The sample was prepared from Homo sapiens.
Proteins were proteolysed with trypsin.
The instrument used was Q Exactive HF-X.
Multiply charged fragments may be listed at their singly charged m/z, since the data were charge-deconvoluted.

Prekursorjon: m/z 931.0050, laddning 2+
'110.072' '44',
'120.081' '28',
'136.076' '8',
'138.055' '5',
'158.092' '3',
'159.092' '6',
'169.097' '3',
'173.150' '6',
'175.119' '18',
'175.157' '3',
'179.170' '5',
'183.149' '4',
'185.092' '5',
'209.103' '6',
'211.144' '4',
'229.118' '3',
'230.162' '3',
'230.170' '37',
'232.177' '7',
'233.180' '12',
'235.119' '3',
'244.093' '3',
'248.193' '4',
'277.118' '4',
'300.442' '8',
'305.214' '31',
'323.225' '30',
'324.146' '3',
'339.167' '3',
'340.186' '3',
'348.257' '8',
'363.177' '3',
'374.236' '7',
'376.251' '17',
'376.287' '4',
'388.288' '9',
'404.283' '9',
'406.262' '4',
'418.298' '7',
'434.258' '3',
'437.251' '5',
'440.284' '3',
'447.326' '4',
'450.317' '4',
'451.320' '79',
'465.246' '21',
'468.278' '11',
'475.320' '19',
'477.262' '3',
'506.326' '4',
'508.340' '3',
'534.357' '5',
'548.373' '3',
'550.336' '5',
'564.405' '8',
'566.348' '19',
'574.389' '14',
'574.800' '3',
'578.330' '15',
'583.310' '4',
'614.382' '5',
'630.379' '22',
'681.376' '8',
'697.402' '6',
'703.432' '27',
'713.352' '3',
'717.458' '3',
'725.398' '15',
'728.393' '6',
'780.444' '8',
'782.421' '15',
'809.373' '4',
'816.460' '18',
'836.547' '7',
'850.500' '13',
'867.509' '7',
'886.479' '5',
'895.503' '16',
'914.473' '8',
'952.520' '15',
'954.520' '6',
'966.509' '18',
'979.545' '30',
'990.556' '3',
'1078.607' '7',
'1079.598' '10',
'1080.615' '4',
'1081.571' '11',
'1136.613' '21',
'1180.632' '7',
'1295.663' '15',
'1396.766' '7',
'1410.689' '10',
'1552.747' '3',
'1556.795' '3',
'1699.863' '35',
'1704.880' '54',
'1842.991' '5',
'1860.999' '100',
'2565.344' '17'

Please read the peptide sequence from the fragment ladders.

A precursor at m/z 931.0050 with charge 2+ means a neutral mass of 1859.995 Da.

Beginning at water plus a proton (19.018), read the y ions from the C-terminus:
y1 451.320: +432.302 = K(+304.21)
y2 566.348: +115.028 = D
y3 681.376: +115.028 = D
y4 780.444: +99.068 = V
y ion 966.509: +186.065 = a mass that would fit W, or A + D, or E + G
y ion 1079.598: +113.089 = L/I
y ion 1136.613: +57.015 = G
y ion 1396.766: +260.153 = a mass that would fit F + L/I
The gap from the last y ion to the whole peptide (MH+) is 464.24, which corresponds to C(+57.02) with the terminal +304.21

b ladder from the N-terminus, baseline proton = 1.007:
b1 465.246: +464.239 = C(+57.02) with the terminal +304.21
b2 578.330: +113.084 = L/I
b3 725.398: +147.068 = F
b4 782.421: +57.023 = G
b5 895.503: +113.082 = L/I
b6 952.520: +57.017 = G
b7 1081.571: +129.051 = E
b8 1180.632: +99.061 = V
b9 1295.663: +115.031 = D
b10 1410.689: +115.026 = D
MH+ minus water minus the last b ion: 432.30 = K(+304.21)

(tmtpro)-C(cam)LFGLGEVDDK(tmtpro), calculated mass 1859.995 Da, is the peptide that was matched. Caveat: nothing in these steps tells L from I.

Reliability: very high, 99%
Peak identities: 120.081 = immonium F | 305.214 = whole tag | 437.251 = a1 | 451.320 = y1 | 465.246 = b1 | 550.336 = a2 | 566.348 = y2 | 578.330 = b2 | 681.376 = y3 | 697.402 = a3 | 725.398 = b3 | 780.444 = y4 | 782.421 = b4 | 867.509 = a5 | 895.503 = b5 | 952.520 = b6 | 966.509 = y6 | 1079.598 = y7 | 1081.571 = b7 | 1136.613 = y8 | 1180.632 = b8 | 1295.663 = b9 | 1396.766 = y10 | 1410.689 = b10 | 1860.999 = prec